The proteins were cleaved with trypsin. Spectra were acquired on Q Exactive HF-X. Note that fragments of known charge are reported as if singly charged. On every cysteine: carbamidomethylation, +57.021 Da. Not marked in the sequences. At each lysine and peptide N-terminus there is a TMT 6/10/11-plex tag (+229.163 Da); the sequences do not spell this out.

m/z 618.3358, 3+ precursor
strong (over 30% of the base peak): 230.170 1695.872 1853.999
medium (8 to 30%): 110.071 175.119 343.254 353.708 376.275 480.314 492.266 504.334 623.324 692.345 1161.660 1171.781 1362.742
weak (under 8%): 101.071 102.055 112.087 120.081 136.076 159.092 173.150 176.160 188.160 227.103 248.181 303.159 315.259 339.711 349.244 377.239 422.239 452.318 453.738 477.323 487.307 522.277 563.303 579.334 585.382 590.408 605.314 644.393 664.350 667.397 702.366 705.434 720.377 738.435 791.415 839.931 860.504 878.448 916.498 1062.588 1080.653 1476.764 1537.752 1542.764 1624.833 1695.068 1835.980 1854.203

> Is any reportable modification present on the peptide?
None to report.

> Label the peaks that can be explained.
  101.071 immonium Q
  102.055 immonium E
  112.087 immonium R-NH3
  120.081 immonium F
  159.092 immonium W
  175.119 y1
  230.170 tag ion
  349.244 a1
  377.239 b1
  492.266 b2
  563.303 b3
  644.393 y3-NH3
  664.350 a4
  692.345 b4
  791.415 b5
  878.448 b6
  1062.588 y6
  1161.660 y7
  1476.764 y10

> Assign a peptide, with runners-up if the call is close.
{"FDAEVSQWKER": "99%"}

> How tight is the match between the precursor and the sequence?
Calc. m/z 618.3368, error -1.6 ppm.

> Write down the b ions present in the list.
b1, b2, b3, b4, b5 and b6.